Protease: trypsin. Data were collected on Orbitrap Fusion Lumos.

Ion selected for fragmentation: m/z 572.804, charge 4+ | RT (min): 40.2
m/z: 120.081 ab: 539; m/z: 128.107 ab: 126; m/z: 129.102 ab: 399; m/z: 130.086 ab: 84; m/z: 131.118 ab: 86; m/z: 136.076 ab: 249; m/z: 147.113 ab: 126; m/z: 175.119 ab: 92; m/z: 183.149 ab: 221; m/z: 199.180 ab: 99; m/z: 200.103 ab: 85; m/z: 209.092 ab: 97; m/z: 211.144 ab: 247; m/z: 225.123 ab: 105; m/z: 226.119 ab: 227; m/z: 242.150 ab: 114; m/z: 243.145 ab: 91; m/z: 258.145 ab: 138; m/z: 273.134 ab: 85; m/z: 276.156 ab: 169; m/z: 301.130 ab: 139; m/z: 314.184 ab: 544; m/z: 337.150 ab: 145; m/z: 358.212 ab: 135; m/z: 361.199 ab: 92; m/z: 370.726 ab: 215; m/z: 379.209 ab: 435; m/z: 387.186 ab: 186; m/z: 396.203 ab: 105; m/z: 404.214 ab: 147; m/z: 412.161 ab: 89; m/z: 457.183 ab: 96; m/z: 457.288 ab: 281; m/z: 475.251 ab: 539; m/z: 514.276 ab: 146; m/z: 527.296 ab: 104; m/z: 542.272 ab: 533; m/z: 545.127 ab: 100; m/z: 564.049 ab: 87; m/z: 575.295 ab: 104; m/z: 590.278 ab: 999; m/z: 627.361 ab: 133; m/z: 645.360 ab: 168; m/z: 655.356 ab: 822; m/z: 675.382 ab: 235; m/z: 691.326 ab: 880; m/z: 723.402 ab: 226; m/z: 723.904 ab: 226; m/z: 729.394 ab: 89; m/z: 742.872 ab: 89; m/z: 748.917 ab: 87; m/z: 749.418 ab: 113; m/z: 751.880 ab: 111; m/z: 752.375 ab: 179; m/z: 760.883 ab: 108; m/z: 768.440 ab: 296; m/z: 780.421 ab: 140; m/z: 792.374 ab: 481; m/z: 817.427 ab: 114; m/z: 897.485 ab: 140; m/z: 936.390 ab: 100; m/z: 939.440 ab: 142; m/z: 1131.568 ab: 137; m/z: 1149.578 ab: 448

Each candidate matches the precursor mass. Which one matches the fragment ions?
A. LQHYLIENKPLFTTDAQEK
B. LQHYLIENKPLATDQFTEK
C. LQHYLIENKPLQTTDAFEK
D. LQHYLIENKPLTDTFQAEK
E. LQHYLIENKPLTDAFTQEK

A = LQHYLIENKPLFTTDAQEK.

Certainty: secure
Fragment matches: 590.278: y5; 691.326: y6; 655.356: b5; 475.251: y4; 120.081: imm(F); 542.272: b4; 792.374: y7; 1149.578: y10; 379.209: b3; 129.102: y1-H2O; 768.440: b6; 136.076: imm(Y); 211.144: int(PL); 675.382: b11(2+); 183.149: int(PL-CO); 387.186: y3-NH3; 752.375: y13-NH3(2+); 276.156: y2; 404.214: y3; 514.276: a4; 939.440: y8; 897.485: b7; 301.130: int(HY); 258.145: y2-H2O; 1131.568: y10-H2O; 358.212: int(PLF); 627.361: a5; 147.113: y1; 817.427: y14(2+); 242.150: b2; 749.418: b12(2+) isotope; 751.880: y13-H2O(2+); 760.883: y13(2+); 225.123: b2-NH3; 527.296: int(HYLI); 575.295: y10(2+); 361.199: b3-H2O; 243.145: int(NK); 748.917: b12(2+); 200.103: int(AQ); 273.134: int(HY-CO); 130.086: y1-NH3